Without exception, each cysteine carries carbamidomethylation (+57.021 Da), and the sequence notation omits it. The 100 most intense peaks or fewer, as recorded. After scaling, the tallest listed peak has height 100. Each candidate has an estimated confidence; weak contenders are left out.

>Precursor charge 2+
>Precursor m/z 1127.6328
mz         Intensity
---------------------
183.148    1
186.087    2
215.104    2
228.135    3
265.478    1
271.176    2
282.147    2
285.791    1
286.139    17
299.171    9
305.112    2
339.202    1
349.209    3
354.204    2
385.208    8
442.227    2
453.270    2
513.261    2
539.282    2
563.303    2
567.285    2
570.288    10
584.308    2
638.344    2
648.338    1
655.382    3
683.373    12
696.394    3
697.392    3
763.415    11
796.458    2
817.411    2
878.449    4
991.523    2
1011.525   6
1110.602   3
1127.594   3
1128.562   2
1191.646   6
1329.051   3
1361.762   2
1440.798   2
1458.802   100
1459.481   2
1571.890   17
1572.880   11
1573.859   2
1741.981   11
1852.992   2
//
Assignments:
- y14, 1458.802
- y15, 1571.890
- b3, 286.139
- b7, 683.373
- y17, 1741.981
- y7, 763.415
- b6, 570.288
- int QGI, 299.171
- b4, 385.208
- y11, 1191.646
- y8, 878.449
- y3, 349.209
- int VQ, 228.135
- y5, 563.303
- y14-18, 1440.798
- b5, 513.261
- y9, 991.523
- b8, 796.458
- y13, 1361.762
- int DV, 215.104
- int DVVQ, 442.227
- int QG, 186.087
Hits:
1. ADVVQGILPGLSLLDSIDVTTK, probability 0.99
Modified residues: none | Share of listed intensity explained: 77% | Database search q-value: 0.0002 | Protein match: Clustered mitochondria protein homolog (CLU1, A0A444RVN0) | Position in protein: 146-167 | Organism: Verticillium dahliae

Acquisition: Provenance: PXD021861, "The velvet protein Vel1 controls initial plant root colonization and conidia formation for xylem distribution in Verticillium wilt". The sample was prepared from Verticillium dahliae JR2. Digested with trypsin. MS instrument: Q Exactive HF. Where isotope peaks gave a fragment's charge, it was converted to its singly charged m/z.